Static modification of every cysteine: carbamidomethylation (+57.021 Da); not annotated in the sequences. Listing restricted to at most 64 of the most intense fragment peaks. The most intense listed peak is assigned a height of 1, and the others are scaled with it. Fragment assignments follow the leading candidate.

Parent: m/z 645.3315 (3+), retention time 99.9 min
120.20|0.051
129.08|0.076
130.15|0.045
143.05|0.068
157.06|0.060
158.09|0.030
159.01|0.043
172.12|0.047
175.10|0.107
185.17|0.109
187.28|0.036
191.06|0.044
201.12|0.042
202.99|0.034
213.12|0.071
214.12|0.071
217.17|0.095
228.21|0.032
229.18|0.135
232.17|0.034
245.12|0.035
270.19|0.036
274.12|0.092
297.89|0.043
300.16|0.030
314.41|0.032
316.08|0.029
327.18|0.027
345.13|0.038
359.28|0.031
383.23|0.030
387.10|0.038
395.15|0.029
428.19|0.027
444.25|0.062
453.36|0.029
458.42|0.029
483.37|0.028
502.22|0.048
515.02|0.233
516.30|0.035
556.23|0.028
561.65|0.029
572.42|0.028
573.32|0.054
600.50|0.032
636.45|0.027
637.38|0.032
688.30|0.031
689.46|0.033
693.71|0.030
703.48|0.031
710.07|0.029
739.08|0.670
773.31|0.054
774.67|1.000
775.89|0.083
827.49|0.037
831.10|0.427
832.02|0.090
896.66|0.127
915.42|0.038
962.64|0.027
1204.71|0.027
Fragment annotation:
- 175.10: y1 +R
- 232.17: y2 +G
- 444.25: y4 +VL
- 573.32: y5 +E
- 688.30: y6 +D
- 515.02: y9++ +ALR
- 572.42: y10++ +D
- 739.08: y13++ +GEF
- 774.67: y14++ +A
- 831.10: y15++ +L
- 896.66: y16++ +M
- 143.05: b2 +AA
- 274.12: b3 +M
- 387.10: b4 +L
- 157.06: y1-H2O
- 327.18: y3-H2O
- 773.31: b8-H2O
- 120.20: imm(F)
Best match: AAMLAGEFDALRDEVLGR - almost certain
Mods: none
Chemical formula: C83H136N24O27S
Error: -0.0 ppm
Cleavages seen: 11 of 17
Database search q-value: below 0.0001
Residues whose order the peaks leave open: G6-F8, A10-R12, V15-L16

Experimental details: The analysed material came from Mycolicibacterium smegmatis. Sample conditions: material: whole cells; medium: Middlebrook 7H9; time: mid-exponential phase (OD600 0.8); genotype: wild type. Protein digestion was performed with trypsin. Acquired on Orbitrap Fusion. Fragment m/z values are accurate only to about 0.5.